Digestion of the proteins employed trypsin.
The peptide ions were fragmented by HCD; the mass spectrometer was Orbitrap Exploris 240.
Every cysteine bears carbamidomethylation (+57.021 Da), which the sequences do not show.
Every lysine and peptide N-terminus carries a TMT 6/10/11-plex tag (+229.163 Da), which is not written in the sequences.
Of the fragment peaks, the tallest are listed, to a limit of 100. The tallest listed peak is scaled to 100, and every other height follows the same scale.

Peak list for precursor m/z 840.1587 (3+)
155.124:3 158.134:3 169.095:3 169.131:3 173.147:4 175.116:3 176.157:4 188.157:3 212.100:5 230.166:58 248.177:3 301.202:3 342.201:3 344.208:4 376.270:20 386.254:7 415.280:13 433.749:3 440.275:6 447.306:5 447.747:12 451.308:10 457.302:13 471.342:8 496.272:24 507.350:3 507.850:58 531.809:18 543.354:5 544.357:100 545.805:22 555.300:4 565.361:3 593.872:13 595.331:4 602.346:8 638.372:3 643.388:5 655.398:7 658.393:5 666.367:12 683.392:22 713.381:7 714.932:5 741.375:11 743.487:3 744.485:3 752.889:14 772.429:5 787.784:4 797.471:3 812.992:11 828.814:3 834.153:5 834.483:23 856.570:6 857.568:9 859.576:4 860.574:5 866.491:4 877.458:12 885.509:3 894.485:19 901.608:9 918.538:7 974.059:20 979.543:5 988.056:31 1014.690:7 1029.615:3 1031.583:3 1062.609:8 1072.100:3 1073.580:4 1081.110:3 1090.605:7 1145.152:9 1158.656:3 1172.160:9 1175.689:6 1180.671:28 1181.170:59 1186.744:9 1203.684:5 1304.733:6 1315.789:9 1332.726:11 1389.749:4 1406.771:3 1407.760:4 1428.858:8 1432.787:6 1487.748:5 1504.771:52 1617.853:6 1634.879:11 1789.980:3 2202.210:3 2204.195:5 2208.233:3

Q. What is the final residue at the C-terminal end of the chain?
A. K (lysine).

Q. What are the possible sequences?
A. ARPEPNPVIEGDLKPAK (99%)

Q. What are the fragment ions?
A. 169.095 internal PA, 212.100 internal PN, 230.166 whole tag, 301.202 b(1), 342.201 b(4)++, 376.270 y(1), 440.275 b(2)-NH3, 447.306 y(2), 447.747 b(6)++, 451.308 y(4)++, 457.302 b(2), 471.342 internal LK, 496.272 b(7)++, 507.850 y(5)++, 544.357 y(3), 545.805 b(8)++, 565.361 y(6)++, 593.872 y(7)++, 602.346 b(9)++, 643.388 internal GDLK, 655.398 a(4), 658.393 y(8)++, 666.367 b(4)-NH3, 683.392 b(4), 714.932 y(9)++, 752.889 b(12)++, 812.992 y(11)++, 834.153 prec-H2O+++, 834.483 prec-NH3+++, 866.491 a(6), 877.458 b(6)-NH3, 894.485 b(6), 901.608 y(4), 918.538 y(13)++, 974.059 y(14)-H2O++, 979.543 b(14)-NH3++, 988.056 b(14)++, 1014.690 y(5), 1031.583 y(15)++, 1062.609 a(8), 1072.100 b(16)++, 1073.580 b(8)-NH3, 1090.605 b(8), 1175.689 a(9), 1186.744 y(7), 1203.684 b(9), 1304.733 a(10), 1315.789 y(8), 1332.726 b(10), 1389.749 b(11), 1428.858 y(9), 1487.748 b(12)-NH3, 1504.771 b(12), 1617.853 b(13)

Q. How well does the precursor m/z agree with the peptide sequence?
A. Against the calculated m/z of 840.1702, the error is -13.7 ppm.